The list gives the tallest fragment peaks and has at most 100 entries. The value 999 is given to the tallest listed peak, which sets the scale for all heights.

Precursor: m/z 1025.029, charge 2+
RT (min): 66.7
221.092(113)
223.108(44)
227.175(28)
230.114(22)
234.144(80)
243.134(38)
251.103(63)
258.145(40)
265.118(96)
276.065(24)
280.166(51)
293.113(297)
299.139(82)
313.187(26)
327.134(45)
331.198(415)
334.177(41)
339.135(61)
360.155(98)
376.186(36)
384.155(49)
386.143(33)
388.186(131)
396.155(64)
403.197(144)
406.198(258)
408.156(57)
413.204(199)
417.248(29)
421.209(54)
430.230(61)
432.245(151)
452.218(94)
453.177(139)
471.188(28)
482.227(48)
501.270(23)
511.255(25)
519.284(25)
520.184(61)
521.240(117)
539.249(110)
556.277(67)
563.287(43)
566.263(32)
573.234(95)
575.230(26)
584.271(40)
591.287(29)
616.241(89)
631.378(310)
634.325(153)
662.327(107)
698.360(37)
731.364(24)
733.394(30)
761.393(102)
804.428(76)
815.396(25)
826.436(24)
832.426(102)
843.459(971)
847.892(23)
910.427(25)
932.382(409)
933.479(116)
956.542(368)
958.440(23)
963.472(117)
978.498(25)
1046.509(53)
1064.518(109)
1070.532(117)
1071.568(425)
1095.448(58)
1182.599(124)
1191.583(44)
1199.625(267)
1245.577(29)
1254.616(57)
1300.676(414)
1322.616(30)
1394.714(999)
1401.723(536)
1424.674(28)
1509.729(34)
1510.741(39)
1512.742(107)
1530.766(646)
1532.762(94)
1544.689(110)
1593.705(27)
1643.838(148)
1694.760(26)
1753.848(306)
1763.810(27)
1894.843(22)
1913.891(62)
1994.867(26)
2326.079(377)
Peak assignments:
mz,ion
417.248,y3 +IER
631.378,y5 +TL
843.459,y7 +PD
956.542,y8 +I
1071.568,y9 +D
1199.625,y10 +Q
1300.676,y11 +T
1401.723,y12 +T
1530.766,y13 +E
1643.838,y14 +I
293.113,b2 +EY
406.198,b3 +L
519.284,b4 +I
826.436,y7-NH3
1182.599,y10-NH3
1512.742,y13-H2O
388.186,b3-H2O
501.270,b4-H2O
731.364,b6-H2O
265.118,a2
227.175,int LI
230.114,int TQ
243.134,int IE
Best hit: EYLIETTQDIPDTLIER
How sure: 99%
Modifications: none | Chemical formula: C90H145N21O33 | Calculated monoisotopic mass: 2048.0314 Da | Matched intensity: 43% | Bond coverage: 11 of 16 | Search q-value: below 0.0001
Probably co-isolated: YGLSYYPSLDC[Carbamidomethyl]PFDPNLHEAVAMTPSK/3 at m/z 1024.81, with b2 221.092, y2 234.144, y3 331.198, b3 334.177, b4 421.209, y4 432.245, y5 563.287, b5 584.271, y6 634.325, y7 733.394, y8 804.428, y10 1070.532, y13 1394.714, y14 1509.729, y16 1753.848, y17 1913.891, y21 2326.079

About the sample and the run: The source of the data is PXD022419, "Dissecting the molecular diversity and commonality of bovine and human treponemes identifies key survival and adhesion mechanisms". Experimental condition: organism: Treponema phagedenis; material: cell pellet. Digestion: trypsin. The measurements were made on Q Exactive.